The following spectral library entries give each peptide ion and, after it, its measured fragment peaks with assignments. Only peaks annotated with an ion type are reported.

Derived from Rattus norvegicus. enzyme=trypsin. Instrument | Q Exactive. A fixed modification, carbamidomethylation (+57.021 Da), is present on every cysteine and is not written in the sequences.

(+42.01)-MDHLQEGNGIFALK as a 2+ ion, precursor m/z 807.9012
120.080 59 imm F
129.103 44 y1-H2O
130.087 23 y1-NH3
147.113 46 y1
219.112 9 internal FA
242.150 14 internal LQ
251.151 9 internal HL
253.092 12 internal DH
260.198 31 y2
331.232 24 y3
398.152 36 a3
426.144 100 b3
478.306 27 y4
512.716 14 b9(2+)
539.231 37 b4
667.289 24 b5
796.333 21 b6
819.469 17 y8
948.521 15 y9
967.386 9 b8
1024.429 38 b9
1059.565 16 y10-NH3
1076.580 24 y10
1137.488 28 b10
1189.667 21 y11
1284.550 11 b11
Estimated confidence: near certain

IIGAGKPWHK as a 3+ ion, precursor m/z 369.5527
129.102 100 y1-H2O
130.087 17 y1-NH3
147.113 24 y1
199.180 62 a2
227.174 7 b2
266.161 21 y2-H2O
284.170 32 y2
421.197 20 internal PWH
440.737 7 y8(2+)
470.249 8 y3
549.290 16 y4-H2O
567.307 53 y4
752.422 17 y6
880.469 13 y8
Estimated confidence: near certain

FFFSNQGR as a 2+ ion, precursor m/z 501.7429
120.081 100 imm F
158.093 4 y1-NH3
175.119 16 y1
232.140 4 y2
235.107 11 internal FS
267.148 37 a2
295.145 7 b2
360.197 3 y3
474.234 6 y4
561.269 26 y5
708.344 58 y6
855.409 8 y7
Estimated confidence: near certain

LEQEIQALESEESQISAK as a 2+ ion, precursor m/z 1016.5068
129.103 37 y1-H2O
130.087 23 y1-NH3
147.113 49 y1
215.140 29 a2
240.098 30 internal EQ-H2O
242.150 26 internal IQ
243.132 47 b2
258.109 86 internal EQ
305.184 58 y3
313.188 20 internal IQA
353.180 19 b3-H2O
371.195 100 b3
418.269 27 y4
482.226 30 b4-H2O
500.238 82 b4
633.364 32 y6
762.388 19 y7
812.412 23 b7
978.473 40 y9
1107.520 57 y10
1220.580 60 y11
1291.631 52 y12
1402.686 27 y13-NH3
1419.691 51 y13
Estimated confidence: near certain